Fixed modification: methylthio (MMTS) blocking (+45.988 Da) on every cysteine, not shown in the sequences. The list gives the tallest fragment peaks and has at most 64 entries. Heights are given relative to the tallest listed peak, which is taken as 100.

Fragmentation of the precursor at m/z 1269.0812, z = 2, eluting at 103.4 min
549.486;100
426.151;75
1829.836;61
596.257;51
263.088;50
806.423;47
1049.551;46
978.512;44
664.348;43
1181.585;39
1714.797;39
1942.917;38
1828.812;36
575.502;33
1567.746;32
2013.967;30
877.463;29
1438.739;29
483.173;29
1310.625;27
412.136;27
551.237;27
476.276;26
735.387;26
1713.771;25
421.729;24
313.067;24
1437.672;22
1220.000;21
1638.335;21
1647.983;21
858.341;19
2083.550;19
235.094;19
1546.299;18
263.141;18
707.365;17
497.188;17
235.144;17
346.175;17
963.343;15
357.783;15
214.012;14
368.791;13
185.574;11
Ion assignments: 235.094 [a2] | 263.088 [b2] | 412.136 [CYV internal] | 426.151 [b3] | 476.276 [y4] | 483.173 [CYVA internal] | 596.257 [b5] | 664.348 [y6] | 735.387 [y7] | 806.423 [y8] | 877.463 [y9] | 978.512 [y10] | 1049.551 [y11] | 1437.672 [y14] | 1713.771 [y16] | 1828.812 [y17]
Match: LCYVALDFEQEMATAAASTSLEK
Est. probability: 0.98
Lower-ranked matches: none found
Modifications: only the fixed ones
Elemental formula: C109H173N25O38S3
Bonds covered: 13 of 22
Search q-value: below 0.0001

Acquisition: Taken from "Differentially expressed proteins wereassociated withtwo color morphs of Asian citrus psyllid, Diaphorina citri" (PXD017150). Organism: Diaphorina citri. For digestion, trypsin was used. MS used: Q Exactive.